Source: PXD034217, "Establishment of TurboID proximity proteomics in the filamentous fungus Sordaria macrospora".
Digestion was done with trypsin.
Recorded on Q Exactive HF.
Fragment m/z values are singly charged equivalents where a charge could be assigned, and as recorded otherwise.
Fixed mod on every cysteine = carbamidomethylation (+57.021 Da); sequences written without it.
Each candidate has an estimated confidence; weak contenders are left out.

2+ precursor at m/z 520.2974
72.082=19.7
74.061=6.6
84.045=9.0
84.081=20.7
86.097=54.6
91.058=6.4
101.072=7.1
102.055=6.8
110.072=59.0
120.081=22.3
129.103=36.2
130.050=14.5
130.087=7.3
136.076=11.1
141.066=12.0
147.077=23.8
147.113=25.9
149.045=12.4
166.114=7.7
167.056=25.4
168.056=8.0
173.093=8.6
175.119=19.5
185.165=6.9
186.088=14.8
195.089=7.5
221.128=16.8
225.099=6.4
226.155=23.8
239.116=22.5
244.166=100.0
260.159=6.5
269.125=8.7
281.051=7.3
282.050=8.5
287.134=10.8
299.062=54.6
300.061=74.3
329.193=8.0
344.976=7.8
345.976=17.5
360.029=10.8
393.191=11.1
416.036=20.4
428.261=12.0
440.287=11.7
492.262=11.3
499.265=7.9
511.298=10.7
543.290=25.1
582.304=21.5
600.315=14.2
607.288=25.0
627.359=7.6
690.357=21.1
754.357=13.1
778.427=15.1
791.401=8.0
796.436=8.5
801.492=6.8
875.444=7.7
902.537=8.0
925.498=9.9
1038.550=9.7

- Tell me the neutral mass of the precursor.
  It is 1038.580 Da, since (m/z − 1.00728) × 2 gives that value.

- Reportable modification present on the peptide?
  None to report.

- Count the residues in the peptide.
  Its length is 9 residues.

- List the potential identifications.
  * HTFLTPVPK, probability 99%

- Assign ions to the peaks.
  147.113 [y1], 244.166 [y2], 440.287 [y4], 801.492 [y7], 902.537 [y8], 239.116 [b2], 499.265 [b4], 600.315 [b5], 796.436 [b7], 129.103 [y1-H2O], 130.087 [y1-NH3], 226.155 [y2-H2O], 582.304 [b5-H2O], 778.427 [b7-H2O], 511.298 [precursor-H2O++], 72.082 [imm(V)], 74.061 [imm(T)], 84.081 [imm(K-NH3)], 86.097 [imm(L/I)], 110.072 [imm(H)], 120.081 [imm(F)]